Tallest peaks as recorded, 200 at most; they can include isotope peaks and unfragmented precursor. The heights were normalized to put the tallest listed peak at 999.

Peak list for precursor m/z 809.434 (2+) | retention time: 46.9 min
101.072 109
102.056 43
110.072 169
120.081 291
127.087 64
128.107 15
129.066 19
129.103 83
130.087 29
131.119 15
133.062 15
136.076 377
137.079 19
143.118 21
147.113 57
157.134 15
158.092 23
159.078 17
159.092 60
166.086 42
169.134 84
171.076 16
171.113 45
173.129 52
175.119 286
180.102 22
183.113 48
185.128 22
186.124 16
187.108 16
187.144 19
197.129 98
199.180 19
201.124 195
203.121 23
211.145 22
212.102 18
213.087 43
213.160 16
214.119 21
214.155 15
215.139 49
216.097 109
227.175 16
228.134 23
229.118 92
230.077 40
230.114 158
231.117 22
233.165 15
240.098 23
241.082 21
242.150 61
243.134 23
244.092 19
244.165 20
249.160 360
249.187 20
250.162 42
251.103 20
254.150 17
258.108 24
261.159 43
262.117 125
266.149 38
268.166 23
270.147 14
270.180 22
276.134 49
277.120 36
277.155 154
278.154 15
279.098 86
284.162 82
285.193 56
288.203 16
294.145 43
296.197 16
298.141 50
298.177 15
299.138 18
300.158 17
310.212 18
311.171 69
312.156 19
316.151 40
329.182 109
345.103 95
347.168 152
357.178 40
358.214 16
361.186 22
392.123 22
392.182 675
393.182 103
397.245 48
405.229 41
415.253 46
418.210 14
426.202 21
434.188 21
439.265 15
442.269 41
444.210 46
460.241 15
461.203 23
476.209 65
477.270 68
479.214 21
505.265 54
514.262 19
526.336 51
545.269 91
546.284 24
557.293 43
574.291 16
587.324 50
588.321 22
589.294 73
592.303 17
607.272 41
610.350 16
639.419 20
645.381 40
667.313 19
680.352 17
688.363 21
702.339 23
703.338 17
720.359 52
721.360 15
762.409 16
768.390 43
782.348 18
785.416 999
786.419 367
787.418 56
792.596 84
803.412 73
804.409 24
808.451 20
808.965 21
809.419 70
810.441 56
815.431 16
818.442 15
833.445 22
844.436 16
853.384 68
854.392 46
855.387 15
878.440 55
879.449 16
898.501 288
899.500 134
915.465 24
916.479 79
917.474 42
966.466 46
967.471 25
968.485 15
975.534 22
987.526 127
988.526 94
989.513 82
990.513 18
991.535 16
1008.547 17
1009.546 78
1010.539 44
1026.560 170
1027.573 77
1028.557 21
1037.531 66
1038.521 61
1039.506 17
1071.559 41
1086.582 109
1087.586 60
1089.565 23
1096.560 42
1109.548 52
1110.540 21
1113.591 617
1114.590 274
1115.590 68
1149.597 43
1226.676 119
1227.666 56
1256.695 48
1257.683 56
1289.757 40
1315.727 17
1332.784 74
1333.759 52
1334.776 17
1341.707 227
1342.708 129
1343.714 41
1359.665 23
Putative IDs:
1) LYDISQLPVLEGDR	99%
Modified residues: none
Chemical formula: C72H116N18O24
Intensity explained: 59%
Backbone bonds with an ion: 11 of 13
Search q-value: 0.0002
Measured neutral mass: 1616.853 Da
Stretches of unproven order: L1-Y2, G12-D13
Fragment ions: 101.072 = Imm-Q, 102.056 = Imm-E, 136.076 = Imm-Y, 137.079 = Imm-Y iso1, 158.092 = y1-NH3, 169.134 = internal-PV-CO, 173.129 = internal-IS-CO, 175.119 = y1, 183.113 = internal-IS-H2O, 197.129 = internal-PV, 201.124 = internal-IS, 211.145 = internal-LP, 213.160 = internal-VL, 214.155 = internal-QL-CO, 215.139 = internal-LE-CO, 216.097 = internal-SQ, 229.118 = internal-DI, 242.150 = internal-QL, 243.134 = internal-LE, 249.160 = a2, 250.162 = a2 iso1, 251.103 = internal-YD-CO, 277.155 = b2, 279.098 = internal-YD, 298.141 = internal-DIS-H2O, 300.158 = internal-LEG, 310.212 = internal-LPV, 311.171 = internal-ISQ-H2O, 316.151 = internal-DIS, 329.182 = internal-ISQ, 347.168 = y3, 392.182 = b3, 393.182 = b3 iso1, 442.269 = internal-ISQL, 444.210 = internal-DISQ, 476.209 = y4, 477.270 = a4, 479.214 = internal-YDIS, 505.265 = b4, 574.291 = b5-H2O, 589.294 = y5, 592.303 = b5, 688.363 = y6, 720.359 = b6, 721.360 = b6 iso1, 768.390 = y7-NH3, 785.416 = y7, 786.419 = y7 iso1, 787.418 = y7 iso2, 815.431 = b7-H2O, 833.445 = b7, 898.501 = y8, 899.500 = y8 iso1, 1008.547 = y9-H2O, 1026.560 = y9, 1096.560 = y10-NH3, 1113.591 = y10, 1114.590 = y10 iso1, 1115.590 = y10 iso2, 1226.676 = y11, 1341.707 = y12, 1342.708 = y12 iso1, 1343.714 = y12 iso2

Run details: The sample was digested using trypsin. The instrument used was Q Exactive.